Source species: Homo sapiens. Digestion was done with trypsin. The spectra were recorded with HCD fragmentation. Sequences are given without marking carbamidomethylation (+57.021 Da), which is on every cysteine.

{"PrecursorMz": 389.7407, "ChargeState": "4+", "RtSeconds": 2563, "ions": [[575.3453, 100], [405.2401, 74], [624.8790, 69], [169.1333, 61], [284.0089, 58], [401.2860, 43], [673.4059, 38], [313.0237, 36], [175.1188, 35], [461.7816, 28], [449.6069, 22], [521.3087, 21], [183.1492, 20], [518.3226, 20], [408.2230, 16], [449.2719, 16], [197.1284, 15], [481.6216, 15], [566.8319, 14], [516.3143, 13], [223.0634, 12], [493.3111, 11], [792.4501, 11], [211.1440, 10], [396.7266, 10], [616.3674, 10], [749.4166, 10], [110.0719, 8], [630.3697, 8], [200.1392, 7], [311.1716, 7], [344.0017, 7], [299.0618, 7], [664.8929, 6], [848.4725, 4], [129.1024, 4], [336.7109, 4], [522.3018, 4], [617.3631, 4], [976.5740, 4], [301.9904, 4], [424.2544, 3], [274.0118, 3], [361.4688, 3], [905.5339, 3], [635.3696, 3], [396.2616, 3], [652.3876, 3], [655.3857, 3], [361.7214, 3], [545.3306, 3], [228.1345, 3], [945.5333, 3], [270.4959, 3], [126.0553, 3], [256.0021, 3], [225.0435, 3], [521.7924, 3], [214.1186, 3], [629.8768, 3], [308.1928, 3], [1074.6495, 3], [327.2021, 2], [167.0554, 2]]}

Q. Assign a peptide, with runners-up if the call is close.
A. LPPVNLIHRDILR, probability 99%

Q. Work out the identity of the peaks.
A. 575.35 = y9(2+), 405.24 = y6(2+), 624.88 = y10(2+), 169.13 = int. PV-CO, 401.29 = y3, 673.41 = y11(2+), 175.12 = y1, 461.78 = y7(2+), 449.61 = y11(3+) isotope, 521.31 = b5, 183.15 = a2, 518.32 = y8(2+), 408.22 = int. PPVN, 449.27 = y11(3+), 197.13 = int. PV, 481.62 = y12(3+), 566.83 = y9-NH3(2+), 516.31 = y4, 493.31 = a5, 792.45 = y6-NH3, 211.14 = b2, 396.73 = y6-NH3(2+), 616.37 = y10-NH3(2+), 110.07 = imm(H), 200.14 = int. NL-CO, 311.17 = int. PVN, 664.89 = y11-NH3(2+), 336.71 = y5(2+), 617.36 = b6-NH3, 424.25 = int. PVNL, 361.47 = y12(4+), 905.53 = y7-NH3, 655.39 = y5-NH3, 361.72 = y12(4+) isotope, 228.13 = int. NL, 270.50 = y6(3+), 214.12 = int. VN, 308.19 = b3, 327.20 = int. VNL